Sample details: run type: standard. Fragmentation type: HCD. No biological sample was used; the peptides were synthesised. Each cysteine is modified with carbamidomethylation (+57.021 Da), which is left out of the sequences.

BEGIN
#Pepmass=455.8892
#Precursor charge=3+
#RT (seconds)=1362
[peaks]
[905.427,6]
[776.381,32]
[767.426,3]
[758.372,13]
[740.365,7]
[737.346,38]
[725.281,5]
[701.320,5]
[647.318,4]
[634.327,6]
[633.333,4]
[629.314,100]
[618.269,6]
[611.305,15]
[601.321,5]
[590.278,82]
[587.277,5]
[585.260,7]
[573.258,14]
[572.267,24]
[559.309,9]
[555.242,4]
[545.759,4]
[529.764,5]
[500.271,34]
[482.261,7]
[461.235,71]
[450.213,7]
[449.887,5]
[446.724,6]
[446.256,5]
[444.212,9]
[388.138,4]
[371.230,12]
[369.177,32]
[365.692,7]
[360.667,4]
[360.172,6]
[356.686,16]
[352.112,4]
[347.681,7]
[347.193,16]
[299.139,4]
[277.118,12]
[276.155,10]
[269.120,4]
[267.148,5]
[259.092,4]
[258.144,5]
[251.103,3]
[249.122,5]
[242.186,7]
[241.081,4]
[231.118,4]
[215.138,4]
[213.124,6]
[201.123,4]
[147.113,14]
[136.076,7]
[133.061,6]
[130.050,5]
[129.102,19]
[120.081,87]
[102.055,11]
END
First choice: KIEEEFENAEK
Estimated confidence: almost certain
Modified residues: none
Formula: C59H92N14O23
Mass error: -0.1 ppm
Bond coverage: 9 of 10
Measured neutral mass: 1364.646 Da
Identified fragments: 629.314 b5 | 120.081 F immonium | 590.278 y5 | 461.235 y4 | 737.346 y6 | 500.271 b4 | 369.177 y6^2 | 776.381 b6 | 572.267 y5-H2O | 129.102 y1-H2O | 347.193 y3 | 611.305 b5-H2O | 147.113 y1 | 758.372 b6-H2O | 371.230 b3 | 277.118 int EF | 102.055 E immonium | 276.155 y2 | 444.212 y4-NH3 | 242.186 b2 | 482.261 b4-H2O | 450.213 prec-NH3^3 | 905.427 b7 | 360.172 y6-H2O^2 | 249.122 int EF-CO | 258.144 y2-H2O | 449.887 prec-H2O^3 | 601.321 a5 | 241.081 int EE-H2O | 388.138 int EEE | 545.759 b9^2 | 360.667 y6-NH3^2 | 259.092 int EE